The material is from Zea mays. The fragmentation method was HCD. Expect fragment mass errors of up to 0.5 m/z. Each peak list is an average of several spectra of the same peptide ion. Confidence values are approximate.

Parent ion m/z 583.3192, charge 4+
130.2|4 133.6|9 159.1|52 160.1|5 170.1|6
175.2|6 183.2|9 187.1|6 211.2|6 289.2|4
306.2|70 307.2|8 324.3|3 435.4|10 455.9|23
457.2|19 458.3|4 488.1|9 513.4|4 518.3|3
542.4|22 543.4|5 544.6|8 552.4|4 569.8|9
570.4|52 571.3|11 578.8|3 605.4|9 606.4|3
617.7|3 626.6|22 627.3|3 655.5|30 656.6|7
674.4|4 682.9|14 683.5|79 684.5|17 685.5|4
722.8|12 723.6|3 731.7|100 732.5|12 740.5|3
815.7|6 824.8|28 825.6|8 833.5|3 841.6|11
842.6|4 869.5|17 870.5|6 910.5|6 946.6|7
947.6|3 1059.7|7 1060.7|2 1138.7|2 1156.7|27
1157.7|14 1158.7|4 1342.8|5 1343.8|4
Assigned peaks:
- y1 +R, 175.2
- y2 +M, 306.2
- y3++ +D, 211.2
- y4 +P, 518.3
- y5 +R, 674.4
- y7 +HV, 910.5
- y8++ +D, 513.4
- y9 +L, 1138.7
- y9++, 569.8
- y10++ +L, 626.6
- y11++ +L, 682.9
- y12++ +P, 731.7
- y12+++, 488.1
- y13++ +W, 824.8
- b4, 457.2
- b5 +L, 570.4
- b7 +IW, 869.5
- b7++, 435.4
- b15+++, 605.4
- y2-NH3, 289.2
- b5-H2O, 552.4
- b16-H2O++, 946.6
- a5, 542.4
- a6, 655.5
- a7, 841.6
- y7++ or y11+++, 455.9
- W immonium, 159.1
- b4 isotope, 458.3
- b5 isotope, 571.3
- b7 isotope, 870.5
Potential peptides:
1. REGNLIWPLLLDHVRPDMR (almost certain, 99%)
Mods: none
Calculated mass: 2329.2477 Da
Explained intensity: 65%
Bond coverage: 14 of 18
Order taken from the database: R1-N4, H13-V14